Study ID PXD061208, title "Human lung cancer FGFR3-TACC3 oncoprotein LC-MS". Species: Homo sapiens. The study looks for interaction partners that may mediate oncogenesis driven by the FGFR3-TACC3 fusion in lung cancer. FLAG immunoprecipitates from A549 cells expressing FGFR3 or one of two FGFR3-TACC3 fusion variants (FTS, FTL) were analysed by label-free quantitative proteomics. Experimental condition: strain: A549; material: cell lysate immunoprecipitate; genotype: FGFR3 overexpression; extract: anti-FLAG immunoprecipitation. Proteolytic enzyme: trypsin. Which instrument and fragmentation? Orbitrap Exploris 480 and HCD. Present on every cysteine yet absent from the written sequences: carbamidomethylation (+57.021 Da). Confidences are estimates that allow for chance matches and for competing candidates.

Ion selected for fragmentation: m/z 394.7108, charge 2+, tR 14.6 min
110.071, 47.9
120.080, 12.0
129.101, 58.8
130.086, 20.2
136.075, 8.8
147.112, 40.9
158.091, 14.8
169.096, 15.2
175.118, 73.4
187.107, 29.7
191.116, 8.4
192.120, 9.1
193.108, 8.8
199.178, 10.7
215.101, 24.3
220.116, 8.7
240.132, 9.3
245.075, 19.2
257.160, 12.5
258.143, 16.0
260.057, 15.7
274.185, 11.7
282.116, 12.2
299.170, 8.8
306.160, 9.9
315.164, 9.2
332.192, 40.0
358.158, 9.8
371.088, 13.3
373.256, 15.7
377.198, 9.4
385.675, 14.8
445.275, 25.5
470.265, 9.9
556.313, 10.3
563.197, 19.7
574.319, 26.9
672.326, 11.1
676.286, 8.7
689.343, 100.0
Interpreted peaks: y1-H2O (129.101); y1-NH3 (130.086); y1 (147.112); a2 (187.107); b2 (215.101); int DE (245.075); y2-H2O (257.160); y2-NH3 (258.143); int LGQ (299.170); y3-NH3 (315.164); y3 (332.192); int DEL (358.158); y4 (445.275); y5 (574.319); y6 (689.343)
Candidates:
1. VDELGQK - 99%
Modifications: none | Theoretical neutral mass: 787.4076 Da | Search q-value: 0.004 | Protein match: Disks large homolog 5 (DLG5, Q8TDM6) | Taxon: Homo sapiens | Stretches of unproven order: G5-Q6